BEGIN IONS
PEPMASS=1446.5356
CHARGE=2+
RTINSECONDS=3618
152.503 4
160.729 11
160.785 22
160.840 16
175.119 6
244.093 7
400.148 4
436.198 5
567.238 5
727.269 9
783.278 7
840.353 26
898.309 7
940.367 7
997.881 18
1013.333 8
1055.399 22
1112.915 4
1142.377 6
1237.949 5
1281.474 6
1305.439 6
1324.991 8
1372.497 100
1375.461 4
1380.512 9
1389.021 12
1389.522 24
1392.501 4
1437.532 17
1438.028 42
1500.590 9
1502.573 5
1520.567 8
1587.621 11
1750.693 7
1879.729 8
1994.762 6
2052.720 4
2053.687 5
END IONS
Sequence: DQSSSYDDDEYSKPC[+57.0215]C[+57.0215]DLC[+57.0215]MC[+57.0215]TR
Chance of being right: 99%
Modified residues: carbamidomethylation on C15, carbamidomethylation on C16, carbamidomethylation on C19 and carbamidomethylation on C21
Formula: C112H170N32O48S5
Calculated mass: 2891.0449 Da
Share of listed intensity explained: 86%
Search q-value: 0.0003
Observed mass: 2891.057 Da
Interpreted peaks:
m/z 175.119: y1
m/z 436.198: y3
m/z 567.238: y4
m/z 727.269: y5
m/z 840.353: y6
m/z 1372.497: y10
m/z 1500.590: y11
m/z 1587.621: y12
m/z 1750.693: y13
m/z 1879.729: y14
m/z 940.367: y14++
m/z 1994.762: y15
m/z 997.881: y15++
m/z 1055.399: y16++
m/z 1112.915: y17++
m/z 1237.949: y19++
m/z 1281.474: y20++
m/z 1324.991: y21++
m/z 1389.021: y22++
m/z 244.093: b2
m/z 783.278: b7
m/z 898.309: b8
m/z 1013.333: b9
m/z 1142.377: b10
m/z 1305.439: b11
m/z 1520.567: b13
m/z 2052.720: b17
m/z 1380.512: y22-NH3++
m/z 400.148: b4-H2O
m/z 1437.532: parent-H2O++
m/z 1438.028: parent-NH3++
m/z 1389.522: y22++ isotope

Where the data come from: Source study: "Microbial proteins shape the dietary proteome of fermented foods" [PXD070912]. Experimental condition: material: tempeh; extract: SDS lysate, S-Trap tryptic peptides. The protein sample was treated with trypsin for digestion. The instrument was Orbitrap Exploris 480, and the fragmentation method was HCD.